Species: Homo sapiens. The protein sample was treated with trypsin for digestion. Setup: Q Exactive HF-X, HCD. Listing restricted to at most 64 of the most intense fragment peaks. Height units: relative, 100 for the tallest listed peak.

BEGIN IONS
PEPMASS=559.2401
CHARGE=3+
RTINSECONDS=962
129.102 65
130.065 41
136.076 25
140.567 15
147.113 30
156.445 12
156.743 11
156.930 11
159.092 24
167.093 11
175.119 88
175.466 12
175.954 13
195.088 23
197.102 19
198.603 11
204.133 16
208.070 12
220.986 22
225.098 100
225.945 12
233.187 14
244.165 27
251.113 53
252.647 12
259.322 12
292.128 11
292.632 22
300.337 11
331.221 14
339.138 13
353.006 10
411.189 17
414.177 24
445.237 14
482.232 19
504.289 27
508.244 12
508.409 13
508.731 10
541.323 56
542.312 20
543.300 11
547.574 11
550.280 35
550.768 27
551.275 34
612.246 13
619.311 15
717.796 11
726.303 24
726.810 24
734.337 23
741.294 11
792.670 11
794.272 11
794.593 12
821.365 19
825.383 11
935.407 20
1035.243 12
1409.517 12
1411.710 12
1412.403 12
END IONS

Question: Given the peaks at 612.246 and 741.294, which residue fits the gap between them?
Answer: The residue matching the gap of 129.048 is glutamate (E), residue mass 129.043.

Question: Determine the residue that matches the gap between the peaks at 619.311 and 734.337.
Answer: Subtraction gives 115.026, which matches the residue mass of aspartate (D) (115.027).

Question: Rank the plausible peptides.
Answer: SHNSWENSDDSRNK
Certainty: 0.99

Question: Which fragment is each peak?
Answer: 129.102 [y1-H2O] | 147.113 [y1] | 159.092 [imm(W)] | 197.102 [a2] | 225.098 [b2] | 252.647 [y4 2+] | 339.138 [b3] | 411.189 [y7 2+] | 504.289 [y4] | 612.246 [b5] | 619.311 [y5] | 717.796 [y12-NH3 2+] | 726.303 [y12 2+] | 726.810 [y12 2+ M+1] | 734.337 [y6] | 741.294 [b6] | 821.365 [y7] | 935.407 [y8]